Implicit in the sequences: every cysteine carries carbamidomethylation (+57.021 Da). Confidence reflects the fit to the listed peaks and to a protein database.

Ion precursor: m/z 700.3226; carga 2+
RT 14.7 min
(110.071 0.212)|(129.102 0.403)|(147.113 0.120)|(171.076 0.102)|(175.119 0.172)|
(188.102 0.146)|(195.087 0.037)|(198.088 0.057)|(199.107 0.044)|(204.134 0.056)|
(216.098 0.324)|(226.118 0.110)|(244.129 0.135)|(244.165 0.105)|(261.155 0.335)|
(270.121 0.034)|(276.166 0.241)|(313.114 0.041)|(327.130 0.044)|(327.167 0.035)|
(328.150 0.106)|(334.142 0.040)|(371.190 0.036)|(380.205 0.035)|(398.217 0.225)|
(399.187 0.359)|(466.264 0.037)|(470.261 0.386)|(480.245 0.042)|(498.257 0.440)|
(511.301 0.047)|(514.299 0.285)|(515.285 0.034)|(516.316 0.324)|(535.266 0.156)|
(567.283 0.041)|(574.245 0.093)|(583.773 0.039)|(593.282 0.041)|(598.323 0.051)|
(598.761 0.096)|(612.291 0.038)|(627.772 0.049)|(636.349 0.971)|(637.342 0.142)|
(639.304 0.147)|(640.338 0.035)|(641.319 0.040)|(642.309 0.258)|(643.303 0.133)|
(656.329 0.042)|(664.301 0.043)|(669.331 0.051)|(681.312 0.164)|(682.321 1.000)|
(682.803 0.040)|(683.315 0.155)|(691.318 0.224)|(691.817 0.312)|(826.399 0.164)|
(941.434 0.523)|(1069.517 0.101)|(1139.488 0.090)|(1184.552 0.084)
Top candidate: NTDKN[Deamidated]GEELHGGK
Match confidence: 99%
PTMs: deamidation on N5
Explained intensity: 40%
Source protein: Vacuolar protein sorting-associated protein 35 (VPS35, Q96QK1)
Position in protein: 682-694
Observed mass: 1398.631 Da
Peak assignments: 147.113: y1, 204.134: y2, 261.155: y3, 398.217: y4, 511.301: y5, 640.338: y6, 826.399: y8, 941.434: y9, 1069.517: y10, 535.266: y10++, 1184.552: y11, 643.303: y12++, 216.098: b2, 574.245: b5, 1139.488: b10, 598.761: b11++, 129.102: y1-H2O, 244.129: y3-NH3, 380.205: y4-H2O, 583.773: y11-H2O++, 198.088: b2-H2O, 313.114: b3-H2O, 188.102: a2, 691.318: p-H2O++, 691.817: p-NH3++, 110.071: H immonium

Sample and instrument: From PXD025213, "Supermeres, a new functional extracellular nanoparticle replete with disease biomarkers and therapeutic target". The origin of the sample is Homo sapiens. Digested with trypsin. Fragmentation by HCD; spectra measured on Q Exactive Plus.